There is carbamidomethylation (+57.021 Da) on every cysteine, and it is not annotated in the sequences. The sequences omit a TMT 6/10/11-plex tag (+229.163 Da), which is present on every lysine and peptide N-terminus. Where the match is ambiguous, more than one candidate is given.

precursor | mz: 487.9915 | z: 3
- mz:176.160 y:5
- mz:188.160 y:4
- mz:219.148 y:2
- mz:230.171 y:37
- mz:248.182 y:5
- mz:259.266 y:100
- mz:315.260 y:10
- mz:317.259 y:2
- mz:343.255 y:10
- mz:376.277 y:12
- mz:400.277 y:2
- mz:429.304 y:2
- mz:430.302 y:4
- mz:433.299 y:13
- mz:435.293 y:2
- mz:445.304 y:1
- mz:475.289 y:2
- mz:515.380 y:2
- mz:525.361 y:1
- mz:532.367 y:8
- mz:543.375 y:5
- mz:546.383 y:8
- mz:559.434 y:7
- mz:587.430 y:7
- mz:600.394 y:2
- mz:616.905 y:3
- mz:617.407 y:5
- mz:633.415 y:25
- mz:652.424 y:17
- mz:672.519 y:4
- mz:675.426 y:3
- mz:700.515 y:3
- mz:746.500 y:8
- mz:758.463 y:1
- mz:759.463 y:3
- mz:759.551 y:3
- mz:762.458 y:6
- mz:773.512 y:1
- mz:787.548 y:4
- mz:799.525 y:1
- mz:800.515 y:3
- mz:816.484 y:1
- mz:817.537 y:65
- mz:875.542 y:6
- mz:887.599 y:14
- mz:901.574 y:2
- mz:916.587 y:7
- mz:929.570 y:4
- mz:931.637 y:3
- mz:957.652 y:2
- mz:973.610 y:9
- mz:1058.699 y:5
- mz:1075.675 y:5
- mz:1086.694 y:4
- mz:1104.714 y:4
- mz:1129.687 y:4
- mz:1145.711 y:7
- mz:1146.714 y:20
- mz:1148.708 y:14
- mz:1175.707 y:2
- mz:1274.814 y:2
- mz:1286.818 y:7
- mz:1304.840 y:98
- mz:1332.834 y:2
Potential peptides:
1. KLSEGIK, 0.90
Formula: C58[13C]12H123N12[15N]3O17 | Monoisotopic mass: 1460.9535 Da | Error: -0.6 ppm | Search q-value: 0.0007 | Neutral mass: 1460.953 Da
Explained peaks:
mz,ion
230.171,whole tag
376.277,y1
546.383,y3
559.434,a1
587.430,b1
672.519,a2
675.426,y4
700.515,b2
759.551,a3
762.458,y5
787.548,b3
875.542,y6
916.587,b4
973.610,b5
1058.699,a6
1086.694,b6

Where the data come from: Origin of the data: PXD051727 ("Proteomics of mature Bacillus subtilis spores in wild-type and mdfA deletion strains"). This one is from Bacillus subtilis PY79. Sample conditions: strain: PY79; material: mature spores; extract: high pH reversed-phase peptide fraction; fraction: 6. Protein digestion was performed with trypsin. Mass spectrometer used: Orbitrap Fusion.